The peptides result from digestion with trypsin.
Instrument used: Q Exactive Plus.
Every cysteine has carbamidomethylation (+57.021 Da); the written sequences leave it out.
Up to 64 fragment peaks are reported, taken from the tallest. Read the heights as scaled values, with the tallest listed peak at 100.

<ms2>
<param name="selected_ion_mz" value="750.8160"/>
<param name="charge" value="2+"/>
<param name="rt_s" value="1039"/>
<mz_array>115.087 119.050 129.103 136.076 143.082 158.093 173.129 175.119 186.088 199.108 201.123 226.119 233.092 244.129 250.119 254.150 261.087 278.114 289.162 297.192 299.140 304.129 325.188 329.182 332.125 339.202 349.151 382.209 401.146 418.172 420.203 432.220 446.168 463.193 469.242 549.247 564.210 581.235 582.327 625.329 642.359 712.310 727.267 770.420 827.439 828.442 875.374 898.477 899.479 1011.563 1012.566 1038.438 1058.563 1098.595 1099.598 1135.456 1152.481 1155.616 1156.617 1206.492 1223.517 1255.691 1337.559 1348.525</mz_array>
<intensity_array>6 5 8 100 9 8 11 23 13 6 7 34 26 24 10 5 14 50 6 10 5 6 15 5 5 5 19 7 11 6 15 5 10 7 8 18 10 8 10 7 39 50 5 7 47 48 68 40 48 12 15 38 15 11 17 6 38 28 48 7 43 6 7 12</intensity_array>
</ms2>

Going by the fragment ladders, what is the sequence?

Taking the precursor at m/z 750.8160 with its charge of 2+, we get a neutral mass of 1499.617 Da.

y series | from C-terminus | start H2O + H+ (19.018):
y1 175.119: +156.101 = R
y2 289.162: +114.043 = N
y3 420.203: +131.041 = M
y4 549.247: +129.044 = E
y5 712.310: +163.063 = Y
y6 875.374: +163.064 = Y
y7 1038.438: +163.064 = Y
y8 1152.481: +114.043 = N
y9 1223.517: +71.036 = A
y10 1337.559: +114.042 = N
Mass difference, last y ion to MH+: 163.07 = Y

Here is the b series, read from the N-terminus and starting from a proton (1.007):
b2 278.114: +277.107 = tentatively N + Y, order unknown
b3 349.151: +71.037 = A
b4 463.193: +114.042 = N

Matched to YNANYYYEMNR, 1499.614 Da calc.

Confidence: 99%
Annotated peaks: y1 = 175.119, y2 = 289.162, y3 = 420.203, y4 = 549.247, y5 = 712.310, y6 = 875.374, y7 = 1038.438, y8 = 1152.481, y9 = 1223.517, y10 = 1337.559, b2 = 278.114, b3 = 349.151, b4 = 463.193, y1-NH3 = 158.093, y8-NH3 = 1135.456, y9-NH3 = 1206.492, b2-NH3 = 261.087, b3-NH3 = 332.125, b4-NH3 = 446.168, a2 = 250.119, internal NA = 186.088, imm(Y) = 136.076